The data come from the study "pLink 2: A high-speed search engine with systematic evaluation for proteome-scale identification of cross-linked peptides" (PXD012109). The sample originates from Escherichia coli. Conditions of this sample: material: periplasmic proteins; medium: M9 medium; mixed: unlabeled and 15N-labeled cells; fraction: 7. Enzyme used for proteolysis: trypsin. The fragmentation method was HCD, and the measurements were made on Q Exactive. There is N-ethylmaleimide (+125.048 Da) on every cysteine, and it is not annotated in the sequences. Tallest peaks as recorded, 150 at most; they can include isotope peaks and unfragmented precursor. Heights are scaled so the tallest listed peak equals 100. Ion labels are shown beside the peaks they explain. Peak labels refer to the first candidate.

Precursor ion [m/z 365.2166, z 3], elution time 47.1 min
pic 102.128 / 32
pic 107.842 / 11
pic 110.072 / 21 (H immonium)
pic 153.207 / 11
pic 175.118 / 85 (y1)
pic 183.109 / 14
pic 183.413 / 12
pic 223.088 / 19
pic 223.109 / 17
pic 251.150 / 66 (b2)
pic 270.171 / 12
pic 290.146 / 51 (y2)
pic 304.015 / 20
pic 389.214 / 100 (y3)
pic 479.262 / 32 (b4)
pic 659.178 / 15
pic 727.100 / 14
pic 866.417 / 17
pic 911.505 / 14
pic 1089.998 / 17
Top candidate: LHLDIIVDR
Confidence: 99%
Molecular formula: C49H84N14O14
Calculated monoisotopic mass: 1092.6291 Da
Share of listed intensity explained: 61%
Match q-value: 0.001
Source protein: Elongation factor G (fusA, P0A6N0)
Protein's organism: Escherichia coli